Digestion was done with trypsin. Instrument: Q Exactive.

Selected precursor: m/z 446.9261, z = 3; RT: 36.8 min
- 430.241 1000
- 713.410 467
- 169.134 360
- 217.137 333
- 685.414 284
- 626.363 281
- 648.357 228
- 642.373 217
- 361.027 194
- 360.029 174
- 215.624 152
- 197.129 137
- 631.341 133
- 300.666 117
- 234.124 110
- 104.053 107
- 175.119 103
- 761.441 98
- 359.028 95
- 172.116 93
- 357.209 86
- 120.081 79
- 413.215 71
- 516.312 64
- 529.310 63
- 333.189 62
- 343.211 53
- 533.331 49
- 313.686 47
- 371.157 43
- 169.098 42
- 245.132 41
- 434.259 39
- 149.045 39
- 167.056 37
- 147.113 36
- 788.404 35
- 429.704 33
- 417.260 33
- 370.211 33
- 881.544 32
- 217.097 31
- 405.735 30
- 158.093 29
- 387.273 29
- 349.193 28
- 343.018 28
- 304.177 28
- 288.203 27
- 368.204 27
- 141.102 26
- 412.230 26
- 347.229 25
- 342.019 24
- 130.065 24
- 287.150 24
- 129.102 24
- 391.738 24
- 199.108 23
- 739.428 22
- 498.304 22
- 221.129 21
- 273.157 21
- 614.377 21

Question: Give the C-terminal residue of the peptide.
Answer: R = arginine.

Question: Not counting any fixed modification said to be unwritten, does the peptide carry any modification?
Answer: Nope.

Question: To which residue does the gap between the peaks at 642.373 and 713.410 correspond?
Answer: The separation is 71.037, consistent with alanine (A) at residue mass 71.037.

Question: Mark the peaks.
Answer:
m/z 175.119: y(1)+
m/z 333.189: y(3)+
m/z 430.241: y(4)+
m/z 215.624: y(4)++
m/z 529.310: y(5)+
m/z 626.363: y(6)+
m/z 313.686: y(6)++
m/z 304.177: b(2)+
m/z 417.260: b(3)+
m/z 642.373: b(6)+
m/z 713.410: b(7)+
m/z 357.209: b(7)++
m/z 405.735: b(8)++
m/z 158.093: y(1)-NH3+
m/z 412.230: y(4)-H2O+
m/z 413.215: y(4)-NH3+
m/z 287.150: b(2)-NH3+
m/z 614.377: a(6)+
m/z 685.414: a(7)+
m/z 141.102: PA-CO internal
m/z 169.098: PA internal
m/z 169.134: PV-CO internal
m/z 197.129: PV internal
m/z 199.108: PT internal
m/z 120.081: imm(F)

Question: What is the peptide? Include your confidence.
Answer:
#1 FRIPAGAPVPTGR [99%]
Likely interfering peptide: MIDVSSIK [z=2] - y(1)+ 147.113, b(2)+ 245.132, y(3)+ 347.229, y(4)+ 434.259, y(5)+ 533.331, y(6)+ 648.357, y(7)+ 761.441